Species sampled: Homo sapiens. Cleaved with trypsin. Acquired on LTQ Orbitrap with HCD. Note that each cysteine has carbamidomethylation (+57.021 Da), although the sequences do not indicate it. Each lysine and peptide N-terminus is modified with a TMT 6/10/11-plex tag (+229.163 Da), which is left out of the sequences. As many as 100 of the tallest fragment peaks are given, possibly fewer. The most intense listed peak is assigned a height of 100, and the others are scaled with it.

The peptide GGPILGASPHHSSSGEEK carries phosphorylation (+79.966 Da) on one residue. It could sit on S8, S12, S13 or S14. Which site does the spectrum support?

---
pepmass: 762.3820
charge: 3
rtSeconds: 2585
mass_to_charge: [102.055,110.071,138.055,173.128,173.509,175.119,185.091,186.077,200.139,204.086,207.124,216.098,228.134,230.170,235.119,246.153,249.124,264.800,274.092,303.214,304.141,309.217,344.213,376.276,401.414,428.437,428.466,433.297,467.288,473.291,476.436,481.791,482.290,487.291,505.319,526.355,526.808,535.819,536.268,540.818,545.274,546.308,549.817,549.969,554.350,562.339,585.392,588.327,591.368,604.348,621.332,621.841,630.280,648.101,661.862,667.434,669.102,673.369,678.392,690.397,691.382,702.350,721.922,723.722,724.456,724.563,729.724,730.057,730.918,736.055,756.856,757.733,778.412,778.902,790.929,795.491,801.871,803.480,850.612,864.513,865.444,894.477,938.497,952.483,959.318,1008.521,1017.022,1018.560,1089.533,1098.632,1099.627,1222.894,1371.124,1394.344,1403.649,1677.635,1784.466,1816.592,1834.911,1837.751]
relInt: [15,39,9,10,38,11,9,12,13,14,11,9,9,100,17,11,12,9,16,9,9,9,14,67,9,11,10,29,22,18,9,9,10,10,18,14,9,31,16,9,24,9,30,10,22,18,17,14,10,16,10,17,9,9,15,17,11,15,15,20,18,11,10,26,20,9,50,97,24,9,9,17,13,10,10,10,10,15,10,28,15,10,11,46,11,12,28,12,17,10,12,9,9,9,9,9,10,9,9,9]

Looking at y8++ at 545.274, y7 at 952.483 and y8 at 1089.533, the match is with S8, not with S12. It is S8, and not S13, that fits y8++ at 545.274, y7 at 952.483 and y8 at 1089.533. The fragment evidence, y8++ at 545.274, y7 at 952.483 and y8 at 1089.533, agrees with S8 but not with S14. The site turns out to be S8: GGPILGAS(+79.97)PHHSSSGEEK.

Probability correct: 98%
Annotated peaks: imm. E (102.055), imm. H (110.071), whole tag (230.170), b2 (344.213), y1 (376.276), y2 (505.319), a4 (526.355), y8-H2O++ (536.268), y8++ (545.274), b10-H3PO4++ (549.817), b4 (554.350), b12-H3PO4++ (661.862), b5 (667.434), y4-H2O (673.369), y4 (691.382), b6 (724.456), precursor-H3PO4+++ (729.724), precursor-H3PO4+++ M+1 (730.057), y5 (778.412), b7 (795.491), b8-H3PO4 (864.513), y6 (865.444), y7 (952.483), y8 (1089.533), b10-H3PO4 (1098.632), b10-H3PO4 M+1 (1099.627)